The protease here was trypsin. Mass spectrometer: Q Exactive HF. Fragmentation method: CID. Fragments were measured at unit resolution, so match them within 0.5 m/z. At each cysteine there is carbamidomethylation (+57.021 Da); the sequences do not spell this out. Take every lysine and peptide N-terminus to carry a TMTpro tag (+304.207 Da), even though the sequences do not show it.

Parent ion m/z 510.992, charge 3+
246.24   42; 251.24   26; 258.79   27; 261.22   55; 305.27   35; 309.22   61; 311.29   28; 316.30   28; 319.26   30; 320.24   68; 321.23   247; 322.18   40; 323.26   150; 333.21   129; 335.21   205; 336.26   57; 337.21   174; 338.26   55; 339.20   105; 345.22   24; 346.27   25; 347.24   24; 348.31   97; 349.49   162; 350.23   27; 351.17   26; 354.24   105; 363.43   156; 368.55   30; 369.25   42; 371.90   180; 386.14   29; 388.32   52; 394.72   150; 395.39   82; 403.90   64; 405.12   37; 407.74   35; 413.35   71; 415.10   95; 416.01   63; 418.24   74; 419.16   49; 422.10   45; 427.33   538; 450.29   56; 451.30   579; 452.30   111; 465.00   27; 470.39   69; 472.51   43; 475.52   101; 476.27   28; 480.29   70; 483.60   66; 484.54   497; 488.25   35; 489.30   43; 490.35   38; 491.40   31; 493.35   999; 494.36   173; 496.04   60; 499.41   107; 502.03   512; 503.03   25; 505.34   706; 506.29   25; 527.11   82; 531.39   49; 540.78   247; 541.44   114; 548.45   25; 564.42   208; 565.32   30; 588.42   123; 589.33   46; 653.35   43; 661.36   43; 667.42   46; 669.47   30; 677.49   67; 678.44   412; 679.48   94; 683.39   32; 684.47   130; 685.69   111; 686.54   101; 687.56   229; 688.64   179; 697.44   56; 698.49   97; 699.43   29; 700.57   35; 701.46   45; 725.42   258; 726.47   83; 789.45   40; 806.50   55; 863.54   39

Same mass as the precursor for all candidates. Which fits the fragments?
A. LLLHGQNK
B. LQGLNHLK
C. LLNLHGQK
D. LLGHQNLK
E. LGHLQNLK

D (LLGHQNLK). How many b and y ions does each candidate match? 7 for A, 9 for B, 4 for C, 14 for D and 12 for E.

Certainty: very high, 99%
Ions assigned: 354.24 b4-H2O^2 | 363.43 b4^2 | 427.33 b5^2 | 451.30 y1 | 452.30 y1 13C | 484.54 b6^2 | 505.34 precursor-H2O^3 | 531.39 b2 | 540.78 b7^2 | 564.42 y2 | 565.32 y2 13C | 588.42 b3 | 589.33 b3 13C | 678.44 y3 | 679.48 y3 13C | 725.42 b4 | 726.47 b4 13C | 806.50 y4